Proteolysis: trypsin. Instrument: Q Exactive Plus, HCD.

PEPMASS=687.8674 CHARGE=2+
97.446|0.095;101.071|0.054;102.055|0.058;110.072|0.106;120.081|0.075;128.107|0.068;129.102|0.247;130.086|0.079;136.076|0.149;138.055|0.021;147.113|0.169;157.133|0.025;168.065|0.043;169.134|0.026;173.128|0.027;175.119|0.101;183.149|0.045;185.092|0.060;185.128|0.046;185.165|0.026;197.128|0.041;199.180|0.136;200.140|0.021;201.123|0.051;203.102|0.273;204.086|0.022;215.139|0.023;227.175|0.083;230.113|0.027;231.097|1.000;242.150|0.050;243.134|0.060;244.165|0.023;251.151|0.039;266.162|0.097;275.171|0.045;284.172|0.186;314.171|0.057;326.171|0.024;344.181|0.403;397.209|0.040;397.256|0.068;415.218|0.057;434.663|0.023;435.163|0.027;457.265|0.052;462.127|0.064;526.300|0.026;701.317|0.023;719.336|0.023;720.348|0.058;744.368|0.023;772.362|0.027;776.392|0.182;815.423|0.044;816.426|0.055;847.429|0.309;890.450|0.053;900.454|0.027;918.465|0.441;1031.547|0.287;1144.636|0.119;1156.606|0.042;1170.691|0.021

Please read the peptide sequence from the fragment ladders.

A precursor at m/z 687.8674 with charge 2+ means a neutral mass of 1373.720 Da.

From the C-terminus, the y series, with water plus one proton (19.018) as its origin:
y1 147.113: +128.095 = K
y2 284.172: +137.059 = H
y3 397.256: +113.084 = L/I
y4 526.300: +129.044 = E
y6 776.392: +250.092 = a gap (could be S + Y, in either order)
y7 847.429: +71.037 = A
y8 918.465: +71.036 = A
y9 1031.547: +113.082 = L/I
y10 1144.636: +113.089 = L/I
Difference between MH+ and the last y ion: 230.09 = a gap (could be E + T, or M + V, in either order)

Stepping through the b ions from the N-terminus, beginning from a proton (1.007):
b2 231.097: +230.090 = a gap (could be E + T, or M + V, in either order)
b3 344.181: +113.084 = L/I
b4 457.265: +113.084 = L/I

These singly charged ions give only part of the sequence: <gap 230.090>LLAA<gap 250.092>ELHK. I and L are not distinguished.

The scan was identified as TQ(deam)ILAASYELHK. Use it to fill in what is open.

TQ(deam) weighs 230.090, for the gap of 230.090.
SY weighs 250.095, for the gap of 250.092.
The peptide's calculated mass is 1373.719 Da.

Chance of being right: 99%
Ion assignments: imm E 102.055 | imm H 110.072 | y1-H2O 129.102 | y1-NH3 130.086 | imm Y 136.076 | y1 147.113 | int LA-CO 157.133 | int LA 185.128 | int IL-CO 199.180 | a2 203.102 | int Q(deam)I-CO 215.139 | int IL 227.175 | int AAS 230.113 | b2 231.097 | int Q(deam)I 243.134 | int LH 251.151 | y2-H2O 266.162 | y2 284.172 | b3-H2O 326.171 | b3 344.181 | y3 397.256 | y7-H2O^2 415.218 | b4 457.265 | y4 526.300 | y6 776.392 | y7 847.429 | y8-H2O 900.454 | y8 918.465 | y9 1031.547 | y10 1144.636